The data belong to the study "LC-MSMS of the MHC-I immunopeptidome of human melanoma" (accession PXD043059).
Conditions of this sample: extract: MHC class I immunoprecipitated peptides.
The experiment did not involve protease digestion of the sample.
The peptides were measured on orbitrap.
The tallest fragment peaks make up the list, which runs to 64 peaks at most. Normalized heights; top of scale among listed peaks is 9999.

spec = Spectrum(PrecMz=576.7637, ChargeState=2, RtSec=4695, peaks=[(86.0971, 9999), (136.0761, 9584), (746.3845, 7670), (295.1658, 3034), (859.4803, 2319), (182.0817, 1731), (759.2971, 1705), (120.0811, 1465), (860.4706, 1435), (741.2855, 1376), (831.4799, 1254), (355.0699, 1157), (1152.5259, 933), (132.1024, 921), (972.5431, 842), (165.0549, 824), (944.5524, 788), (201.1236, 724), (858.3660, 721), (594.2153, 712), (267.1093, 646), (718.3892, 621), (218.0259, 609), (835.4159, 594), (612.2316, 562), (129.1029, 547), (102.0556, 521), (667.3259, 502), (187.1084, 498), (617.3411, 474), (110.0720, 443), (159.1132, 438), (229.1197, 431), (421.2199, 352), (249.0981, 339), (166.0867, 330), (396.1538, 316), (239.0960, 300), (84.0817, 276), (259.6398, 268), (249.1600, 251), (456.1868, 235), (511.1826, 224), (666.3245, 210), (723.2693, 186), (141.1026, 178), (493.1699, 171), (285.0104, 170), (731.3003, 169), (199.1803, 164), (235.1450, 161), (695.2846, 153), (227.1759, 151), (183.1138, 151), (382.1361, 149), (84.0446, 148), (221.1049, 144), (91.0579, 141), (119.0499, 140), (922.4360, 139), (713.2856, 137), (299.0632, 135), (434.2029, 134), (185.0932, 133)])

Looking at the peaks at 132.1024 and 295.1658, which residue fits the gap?
The residue mass of tyrosine (Y) is 163.0633, which matches the gap of 163.0634.

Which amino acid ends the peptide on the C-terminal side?
Leucine or isoleucine (L/I).

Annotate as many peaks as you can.
* 132.1024 = y1
* 295.1658 = y2
* 267.1093 = b2
* 396.1538 = b3
* 511.1826 = b4
* 612.2316 = b5
* 759.2971 = b6
* 858.3660 = b7
* 249.0981 = b2-H2O
* 493.1699 = b4-H2O
* 594.2153 = b5-H2O
* 741.2855 = b6-H2O
* 102.0556 = a1
* 731.3003 = a6
* 1152.5259 = parent
* 382.1361 = internal-HED
* 84.0446 = imm E-H2O
* 86.0971 = imm L/I
* 110.0720 = imm H
* 120.0811 = imm F
* 136.0761 = imm Y

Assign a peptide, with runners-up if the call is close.
EHEDTFVYL
How sure: very high, 99%

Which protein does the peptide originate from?
Transport and Golgi organization protein 6 homolog (TANGO6, Q9C0B7), residues 888 to 896.

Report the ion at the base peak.
m/z: 86.0971 | Ion: imm L/I | Description: the immonium ion of leucine or isoleucine